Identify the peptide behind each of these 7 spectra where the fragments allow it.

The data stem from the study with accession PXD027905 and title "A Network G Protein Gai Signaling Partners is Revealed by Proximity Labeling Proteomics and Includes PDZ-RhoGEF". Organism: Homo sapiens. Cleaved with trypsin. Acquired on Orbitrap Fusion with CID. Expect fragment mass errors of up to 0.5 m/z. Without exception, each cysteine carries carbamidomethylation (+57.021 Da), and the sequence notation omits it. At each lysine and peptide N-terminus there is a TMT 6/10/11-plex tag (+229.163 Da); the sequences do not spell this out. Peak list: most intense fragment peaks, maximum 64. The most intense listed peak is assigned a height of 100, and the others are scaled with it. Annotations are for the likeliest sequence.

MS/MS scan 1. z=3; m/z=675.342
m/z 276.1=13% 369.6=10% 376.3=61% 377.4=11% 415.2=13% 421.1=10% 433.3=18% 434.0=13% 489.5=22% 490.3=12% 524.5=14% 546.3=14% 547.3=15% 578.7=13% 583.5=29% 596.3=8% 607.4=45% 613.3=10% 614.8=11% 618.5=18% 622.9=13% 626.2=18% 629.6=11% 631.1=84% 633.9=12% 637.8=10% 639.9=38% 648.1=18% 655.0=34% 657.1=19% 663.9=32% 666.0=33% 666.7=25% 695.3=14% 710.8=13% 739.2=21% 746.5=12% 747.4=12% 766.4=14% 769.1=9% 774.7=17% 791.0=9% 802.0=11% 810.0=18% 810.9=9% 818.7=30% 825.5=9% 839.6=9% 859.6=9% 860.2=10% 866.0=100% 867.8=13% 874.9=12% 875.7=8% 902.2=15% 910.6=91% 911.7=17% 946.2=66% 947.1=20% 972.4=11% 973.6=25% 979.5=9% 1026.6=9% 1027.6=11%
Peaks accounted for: 276.1: y3, 746.5: y7, 859.6: y8, 489.5: b2, 766.4: b4, 979.5: b6, 583.5: b7++, 639.9: b8++, 818.7: b11++, 874.9: b12++, 910.6: b13++, 946.2: b14++, 631.1: b8-H2O++, 866.0: b12-H2O++
Best match: VCNYVNWIQQTIAAN[Deamidated]
How sure: fairly confident
Other contenders: none
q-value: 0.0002

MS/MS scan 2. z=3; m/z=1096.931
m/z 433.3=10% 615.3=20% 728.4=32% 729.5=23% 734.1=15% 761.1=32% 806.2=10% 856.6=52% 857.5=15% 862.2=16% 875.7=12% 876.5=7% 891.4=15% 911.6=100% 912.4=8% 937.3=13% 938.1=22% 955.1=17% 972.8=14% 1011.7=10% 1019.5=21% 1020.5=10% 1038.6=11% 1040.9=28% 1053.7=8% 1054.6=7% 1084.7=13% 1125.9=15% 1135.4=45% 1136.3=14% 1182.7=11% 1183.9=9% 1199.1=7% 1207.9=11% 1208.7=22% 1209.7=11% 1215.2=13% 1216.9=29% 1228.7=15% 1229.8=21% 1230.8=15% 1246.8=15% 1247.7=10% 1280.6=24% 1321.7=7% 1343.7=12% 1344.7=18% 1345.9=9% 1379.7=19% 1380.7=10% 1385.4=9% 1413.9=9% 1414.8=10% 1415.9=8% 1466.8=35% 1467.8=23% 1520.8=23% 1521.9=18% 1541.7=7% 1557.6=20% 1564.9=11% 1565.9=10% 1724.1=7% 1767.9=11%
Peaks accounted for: 1228.7: y10, 937.3: y16++, 728.4: b5, 1413.9: b12, 862.2: b15++, 1385.4: b24++, 1038.6: a9, 1343.7: y11 or y24++, 1414.8: b12 iso1
Best match: GLLSQPGPSSLM[Oxidation]PVLGYDPPQLYLTQLR via the M+3 peak
How sure: doubtful
Other contenders: GLLSQ[Deamidated]PGPSSLM[Oxidation]PVLGYDPPQLYLTQLR via the M+2 peak, doubtful; GLLSQPGPSSLM[Oxidation]PVLGYDPPQ[Deamidated]LYLTQLR via the M+2 peak, doubtful; GLLSQPGPSSLM[Oxidation]PVLGYDPPQLYLTQ[Deamidated]LR via the M+2 peak, doubtful

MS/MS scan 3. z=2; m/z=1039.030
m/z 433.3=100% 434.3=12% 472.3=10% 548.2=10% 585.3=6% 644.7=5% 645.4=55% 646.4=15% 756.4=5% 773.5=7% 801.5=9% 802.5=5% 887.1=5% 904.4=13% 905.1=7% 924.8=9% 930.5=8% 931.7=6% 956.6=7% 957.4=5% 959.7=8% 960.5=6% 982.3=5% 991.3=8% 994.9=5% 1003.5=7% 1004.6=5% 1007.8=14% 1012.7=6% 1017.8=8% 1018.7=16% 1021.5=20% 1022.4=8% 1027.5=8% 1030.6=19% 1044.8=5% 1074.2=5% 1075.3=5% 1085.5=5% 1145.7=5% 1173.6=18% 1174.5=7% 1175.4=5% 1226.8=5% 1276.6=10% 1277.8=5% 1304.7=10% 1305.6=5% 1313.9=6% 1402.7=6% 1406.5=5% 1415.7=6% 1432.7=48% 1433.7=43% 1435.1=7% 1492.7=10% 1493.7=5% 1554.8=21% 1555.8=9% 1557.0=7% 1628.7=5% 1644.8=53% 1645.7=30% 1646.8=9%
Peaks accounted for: 433.3: y2, 548.2: y3, 645.4: y4, 904.4: y6, 1276.6: y9, 1492.7: y11, 472.3: b2, 585.3: b3, 801.5: b5, 930.5: b6, 1173.6: b8, 1304.7: b9, 1432.7: b10, 1644.8: b12, 756.4: y5-NH3, 1027.5: b7-NH3, 1415.7: b10-NH3, 434.3: y2 iso1, 646.4: y4 iso1, 802.5: b5 iso1, 931.7: b6 iso1, 1174.5: b8 iso1, 1305.6: b9 iso1, 1433.7: b10 iso1, 1493.7: y11 iso1, 1645.7: b12 iso1
Best match: EILSEENEMQPN[Deamidated]GK
How sure: confident
Other contenders: none
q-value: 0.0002

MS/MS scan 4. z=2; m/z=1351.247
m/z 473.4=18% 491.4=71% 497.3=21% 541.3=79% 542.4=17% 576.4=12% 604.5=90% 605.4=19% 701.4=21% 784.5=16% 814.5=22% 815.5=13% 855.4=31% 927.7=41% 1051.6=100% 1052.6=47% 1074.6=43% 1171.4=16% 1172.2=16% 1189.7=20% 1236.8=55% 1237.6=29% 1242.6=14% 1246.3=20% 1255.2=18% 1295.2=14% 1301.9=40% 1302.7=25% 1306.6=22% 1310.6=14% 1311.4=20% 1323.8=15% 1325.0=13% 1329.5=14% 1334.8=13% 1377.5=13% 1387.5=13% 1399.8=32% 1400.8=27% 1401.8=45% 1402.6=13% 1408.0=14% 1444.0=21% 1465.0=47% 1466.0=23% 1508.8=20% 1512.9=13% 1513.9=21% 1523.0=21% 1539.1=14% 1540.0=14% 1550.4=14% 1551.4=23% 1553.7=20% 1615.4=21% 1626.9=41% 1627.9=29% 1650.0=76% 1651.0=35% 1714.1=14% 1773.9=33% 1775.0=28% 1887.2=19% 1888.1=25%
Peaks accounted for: 541.3: y5, 784.5: y8, 855.4: y9, 1051.6: y11, 1236.8: y13, 1399.8: y14, 1512.9: y15, 1626.9: y16, 1773.9: y17, 1887.2: y18, 491.4: b2, 604.5: b3, 701.4: b4, 814.5: b5, 927.7: b6, 1074.6: b7, 1301.9: b9, 1465.0: b10, 1650.0: b12, 473.4: b2-H2O, 576.4: a3, 542.4: y5 iso1, 605.4: b3 iso1, 815.5: b5 iso1, 1052.6: y11 iso1, 1237.6: y13 iso1, 1302.7: b9 iso1, 1400.8: y14 iso1, 1466.0: b10 iso1, 1627.9: y16 iso1, 1651.0: b12 iso1, 1775.0: y17 iso1, 1888.1: y18 iso1
Best match: NFLPILFNLYGQPVAAGDTPAPR via the M+1 peak
How sure: leaning
Other contenders: NFLPILFN[Deamidated]LYGQPVAAGDTPAPR, doubtful

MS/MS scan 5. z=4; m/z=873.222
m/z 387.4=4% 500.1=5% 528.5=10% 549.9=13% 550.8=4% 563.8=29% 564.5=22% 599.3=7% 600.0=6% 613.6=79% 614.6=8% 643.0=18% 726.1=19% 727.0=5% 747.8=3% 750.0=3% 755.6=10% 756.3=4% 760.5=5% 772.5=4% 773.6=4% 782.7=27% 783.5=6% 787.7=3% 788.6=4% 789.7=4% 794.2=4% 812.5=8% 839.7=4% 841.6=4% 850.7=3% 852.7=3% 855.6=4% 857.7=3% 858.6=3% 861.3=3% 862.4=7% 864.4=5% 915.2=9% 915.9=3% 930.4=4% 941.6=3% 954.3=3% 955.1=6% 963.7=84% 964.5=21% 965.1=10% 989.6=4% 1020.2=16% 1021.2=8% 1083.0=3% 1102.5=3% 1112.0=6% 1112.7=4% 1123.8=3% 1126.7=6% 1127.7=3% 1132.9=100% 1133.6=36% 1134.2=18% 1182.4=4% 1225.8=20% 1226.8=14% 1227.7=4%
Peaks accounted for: 915.2: y17++, 963.7: y18++, 643.0: y18+++, 1020.2: y19++, 1132.9: y21++, 1182.4: y22++, 812.5: y23+++, 773.6: b2, 528.5: b5++, 1126.7: b6, 563.8: b6++, 1225.8: b7, 613.6: b7++, 726.1: b9++, 782.7: b10++ or y22-H2O+++, 1127.7: b6 iso1, 1226.8: b7 iso1
Best match: KWPQGAVPQLPPSAPATSEMTTTPERPR via the M+1 peak
How sure: leaning
Other contenders: none

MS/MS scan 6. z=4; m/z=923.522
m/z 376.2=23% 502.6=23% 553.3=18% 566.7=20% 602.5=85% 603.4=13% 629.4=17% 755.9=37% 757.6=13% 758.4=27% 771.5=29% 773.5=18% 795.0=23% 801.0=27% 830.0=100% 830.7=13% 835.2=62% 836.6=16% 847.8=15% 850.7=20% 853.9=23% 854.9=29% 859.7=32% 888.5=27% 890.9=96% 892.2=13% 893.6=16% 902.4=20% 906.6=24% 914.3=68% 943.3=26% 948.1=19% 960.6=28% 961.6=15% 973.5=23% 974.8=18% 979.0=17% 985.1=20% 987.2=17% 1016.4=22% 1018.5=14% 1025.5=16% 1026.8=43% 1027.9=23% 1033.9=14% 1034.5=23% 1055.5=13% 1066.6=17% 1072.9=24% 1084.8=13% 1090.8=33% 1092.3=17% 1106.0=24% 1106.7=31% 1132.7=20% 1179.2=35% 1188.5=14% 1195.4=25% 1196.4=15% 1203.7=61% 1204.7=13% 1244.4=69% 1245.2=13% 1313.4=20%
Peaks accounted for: 376.2: y1, 773.5: y5, 973.5: y7, 795.0: y10++, 859.7: y11++, 960.6: y13++, 1034.5: y14++, 1090.8: y15++, 1244.4: y18++, 830.0: y18+++, 502.6: b5++, 1132.7: b6, 1203.7: b7, 602.5: b7++, 755.9: b10++, 987.2: b14++, 1072.9: b23+++, 1204.7: b7 iso1
Best match: KETVSEAPPLLFSDEEEKEAQLGVK via the M+1 peak
How sure: confident
Other contenders: none
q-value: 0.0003

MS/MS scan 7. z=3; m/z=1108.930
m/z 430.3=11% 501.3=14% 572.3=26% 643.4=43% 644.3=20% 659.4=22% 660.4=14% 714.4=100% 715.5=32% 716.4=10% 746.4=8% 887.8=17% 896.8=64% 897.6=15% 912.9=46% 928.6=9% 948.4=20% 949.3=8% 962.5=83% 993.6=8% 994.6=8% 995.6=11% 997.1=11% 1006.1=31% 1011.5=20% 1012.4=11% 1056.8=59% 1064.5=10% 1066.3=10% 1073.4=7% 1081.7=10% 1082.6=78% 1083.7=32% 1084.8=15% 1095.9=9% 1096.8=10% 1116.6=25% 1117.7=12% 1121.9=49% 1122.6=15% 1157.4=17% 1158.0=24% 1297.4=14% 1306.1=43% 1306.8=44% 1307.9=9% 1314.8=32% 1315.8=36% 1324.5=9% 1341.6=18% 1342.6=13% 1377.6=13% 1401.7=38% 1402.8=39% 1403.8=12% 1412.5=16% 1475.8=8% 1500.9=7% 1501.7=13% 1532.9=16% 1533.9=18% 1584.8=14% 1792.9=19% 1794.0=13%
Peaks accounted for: 659.4: y4, 746.4: y5, 948.4: y7, 1116.6: y9, 1314.8: y11, 1401.7: y12, 1500.9: y13, 896.8: y16++, 1073.4: y20++, 1121.9: y21++, 1158.0: y22++, 1306.1: y25++, 1341.6: y26++, 1377.6: y27++, 430.3: b2, 501.3: b3, 572.3: b4, 643.4: b5, 714.4: b6, 1011.5: b9, 1082.6: b10, 1533.9: b15, 912.9: b18++, 962.5: b19++, 1006.1: b20++, 1297.4: y25-H2O++, 993.6: b9-H2O, 1315.8: b13-H2O, 644.3: b5 iso1, 715.5: b6 iso1, 949.3: y7 iso1, 1012.4: b9 iso1, 1083.7: b10 iso1, 1117.7: y9 iso1
Best match: AEAAAAPTVAPGPAQ[Deamidated]PGHVSPTPATTSPGEK
How sure: tentative
Other contenders: AEAAAAPTVAPGPAQPGHVSPTPATTSPGEK via the M+1 peak, tentative